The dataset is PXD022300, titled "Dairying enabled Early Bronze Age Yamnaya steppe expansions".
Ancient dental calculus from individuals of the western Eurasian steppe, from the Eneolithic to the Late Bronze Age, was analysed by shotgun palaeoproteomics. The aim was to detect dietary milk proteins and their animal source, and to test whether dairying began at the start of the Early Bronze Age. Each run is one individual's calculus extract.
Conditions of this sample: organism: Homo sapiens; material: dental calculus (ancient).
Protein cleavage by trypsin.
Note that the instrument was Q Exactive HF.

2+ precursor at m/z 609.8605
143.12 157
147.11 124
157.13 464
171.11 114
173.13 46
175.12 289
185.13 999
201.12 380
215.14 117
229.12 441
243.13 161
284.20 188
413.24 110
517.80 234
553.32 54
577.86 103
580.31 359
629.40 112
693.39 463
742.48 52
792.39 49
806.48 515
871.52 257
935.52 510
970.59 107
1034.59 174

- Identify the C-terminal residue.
  Lysine (K)

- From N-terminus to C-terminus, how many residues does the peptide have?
  Length: 11 residues.

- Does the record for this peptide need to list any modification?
  Affirmative: oxidation on M8.

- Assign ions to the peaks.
  143.12 → int(AV-CO)
147.11 → y1
157.13 → a2
171.11 → int(AV)
185.13 → b2
201.12 → int(VE-CO)
215.14 → int(EL-CO)
229.12 → int(VE)
243.13 → int(EL)
284.20 → b3
413.24 → b4
517.80 → y9++
553.32 → y10++
577.86 → precursor-CH4SO++
580.31 → y5
629.40 → y6-CH4SO
693.39 → y6
742.48 → y7-CH4SO
806.48 → y7
871.52 → y8-CH4SO
935.52 → y8
970.59 → y9-CH4SO
1034.59 → y9

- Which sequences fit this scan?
  1) LAVELLAM(+15.99)SKK, probability 0.99

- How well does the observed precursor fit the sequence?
  That is an error of +0.9 ppm, since the calculated m/z is 609.8599.

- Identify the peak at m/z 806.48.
  The signal at m/z 806.48 is annotated y7: the last 7 residues (LLAMSKK), charge 1+.

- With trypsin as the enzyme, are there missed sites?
  The chain stayed uncut after K10, which makes 1.

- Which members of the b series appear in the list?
  b2, b3 and b4.